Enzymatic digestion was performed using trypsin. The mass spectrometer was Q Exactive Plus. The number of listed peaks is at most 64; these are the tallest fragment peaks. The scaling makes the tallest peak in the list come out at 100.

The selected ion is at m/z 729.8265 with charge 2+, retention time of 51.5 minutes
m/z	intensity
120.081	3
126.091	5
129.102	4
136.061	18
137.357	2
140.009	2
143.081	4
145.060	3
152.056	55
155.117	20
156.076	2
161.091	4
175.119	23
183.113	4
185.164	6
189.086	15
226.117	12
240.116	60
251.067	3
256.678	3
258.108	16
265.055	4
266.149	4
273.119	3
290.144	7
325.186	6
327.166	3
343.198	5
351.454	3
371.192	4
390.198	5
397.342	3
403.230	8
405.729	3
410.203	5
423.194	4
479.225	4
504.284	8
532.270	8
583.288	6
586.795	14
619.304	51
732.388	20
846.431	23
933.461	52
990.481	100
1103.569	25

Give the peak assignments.
175.119 y1 | 290.144 y2 | 403.230 y3 | 532.270 y4 | 619.304 y5 | 732.388 y6 | 846.431 y7 | 933.461 y8 | 990.481 y9 | 1103.569 y10 | 189.086 b2 | 273.119 y2-NH3 | 586.795 y11-H3PO4++ | 258.108 b3-H3PO4 | 371.192 b4-H3PO4 | 161.091 a2 | 145.060 internal-GS

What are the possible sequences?
STS(ph)LGSNLSELDR
Probability correct: 0.98
Next best: -

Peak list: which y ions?
y1, y2, y3, y4, y5, y6, y7, y8, y9 and y10.

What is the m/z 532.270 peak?
The peak at m/z 532.270 is the ion y4, which here means the last 4 residues (ELDR), charge 1+.

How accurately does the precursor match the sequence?
The error is -1.0 ppm relative to the theoretical m/z of 729.8272.